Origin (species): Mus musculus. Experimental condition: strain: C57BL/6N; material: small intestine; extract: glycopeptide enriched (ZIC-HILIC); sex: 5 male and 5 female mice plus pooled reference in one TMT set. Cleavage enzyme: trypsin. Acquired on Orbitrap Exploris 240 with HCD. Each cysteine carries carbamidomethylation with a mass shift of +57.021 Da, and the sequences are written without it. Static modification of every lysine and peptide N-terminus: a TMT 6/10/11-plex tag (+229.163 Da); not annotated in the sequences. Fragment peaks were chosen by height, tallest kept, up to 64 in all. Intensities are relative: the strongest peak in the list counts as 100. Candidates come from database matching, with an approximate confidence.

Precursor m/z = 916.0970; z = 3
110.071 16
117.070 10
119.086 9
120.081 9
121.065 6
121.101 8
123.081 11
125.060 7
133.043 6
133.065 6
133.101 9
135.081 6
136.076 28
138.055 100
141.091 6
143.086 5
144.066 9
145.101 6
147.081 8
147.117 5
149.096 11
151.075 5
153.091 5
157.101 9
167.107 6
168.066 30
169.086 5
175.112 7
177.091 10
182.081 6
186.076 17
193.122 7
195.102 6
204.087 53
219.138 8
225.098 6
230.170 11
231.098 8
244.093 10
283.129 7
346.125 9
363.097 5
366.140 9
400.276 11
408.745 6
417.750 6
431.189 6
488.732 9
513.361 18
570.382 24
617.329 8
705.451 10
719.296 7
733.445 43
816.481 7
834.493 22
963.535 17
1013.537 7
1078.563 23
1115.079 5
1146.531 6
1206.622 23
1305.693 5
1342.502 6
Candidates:
1) GILGYTEDQVVSCDFNSNSHSST	99%
Modifications: only the fixed ones
Molecular formula: C112[13C]4H177N30[15N]O44S
Monoisotopic mass: 2745.2391 Da
Precursor mass error: +10.9 ppm
Share of listed intensity explained: 39%
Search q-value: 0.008
Cleavage: one end was not made by the enzyme
Stretches of unproven order: G1-I2, S12-N16, S17-S19, H20-T23
Peaks accounted for:
| m/z | ion |
|---|---|
| 110.071 | imm H |
| 120.081 | imm F |
| 133.043 | imm C(cam) |
| 136.076 | imm Y |
| 230.170 | cleaved tag |
| 346.125 | internal TED |
| 363.097 | internal SCD |
| 400.276 | b2 |
| 431.189 | y4 |
| 513.361 | b3 |
| 570.382 | b4 |
| 705.451 | a5 |
| 719.296 | y7 |
| 733.445 | b5 |
| 816.481 | b6-H2O |
| 834.493 | b6 |
| 963.535 | b7 |
| 1078.563 | b8 |
| 1206.622 | b9 |
| 1305.693 | b10 |
| 1342.502 | y12 |